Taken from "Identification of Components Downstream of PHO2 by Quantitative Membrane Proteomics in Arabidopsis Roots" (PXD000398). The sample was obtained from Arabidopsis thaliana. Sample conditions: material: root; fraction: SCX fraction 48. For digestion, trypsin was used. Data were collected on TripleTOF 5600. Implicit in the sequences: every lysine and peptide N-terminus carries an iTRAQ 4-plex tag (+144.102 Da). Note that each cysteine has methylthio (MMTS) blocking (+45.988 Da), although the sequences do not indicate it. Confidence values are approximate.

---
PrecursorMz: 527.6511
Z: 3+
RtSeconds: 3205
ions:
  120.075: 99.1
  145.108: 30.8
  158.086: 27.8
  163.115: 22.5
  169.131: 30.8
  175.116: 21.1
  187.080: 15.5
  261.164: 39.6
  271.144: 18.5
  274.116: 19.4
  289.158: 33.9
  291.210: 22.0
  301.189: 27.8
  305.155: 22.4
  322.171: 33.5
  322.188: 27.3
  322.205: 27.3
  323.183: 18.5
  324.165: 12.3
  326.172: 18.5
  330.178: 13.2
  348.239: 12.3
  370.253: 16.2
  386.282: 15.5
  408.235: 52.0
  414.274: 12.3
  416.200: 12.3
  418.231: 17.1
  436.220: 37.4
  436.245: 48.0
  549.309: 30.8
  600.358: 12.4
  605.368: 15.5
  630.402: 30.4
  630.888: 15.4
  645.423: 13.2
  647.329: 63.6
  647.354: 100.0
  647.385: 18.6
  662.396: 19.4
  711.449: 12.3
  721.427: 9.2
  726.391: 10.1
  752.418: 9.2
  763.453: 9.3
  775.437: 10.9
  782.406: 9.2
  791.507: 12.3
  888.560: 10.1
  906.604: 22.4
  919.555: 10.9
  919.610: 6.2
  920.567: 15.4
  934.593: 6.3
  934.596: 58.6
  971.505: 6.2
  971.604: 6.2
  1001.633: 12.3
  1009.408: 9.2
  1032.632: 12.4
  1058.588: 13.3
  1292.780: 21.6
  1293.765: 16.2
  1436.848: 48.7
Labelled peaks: y1 175.116, y2 322.188, y5 647.354, y6 919.555, y7 1032.632, y9 1292.780, b2 289.158, b4 549.309, b5 662.396, b6 934.596, y2-NH3 305.155, a2 261.164, a3 408.235, a6 906.604, PVE internal 326.172, tag ion 145.108
Match: GSFLLKPVEFR, very strong
Molecular formula: C70[13C]6H121N17[15N]2O17
Theoretical neutral mass: 1579.9330 Da
Intensity explained: 35%
Neutral mass: 1579.931 Da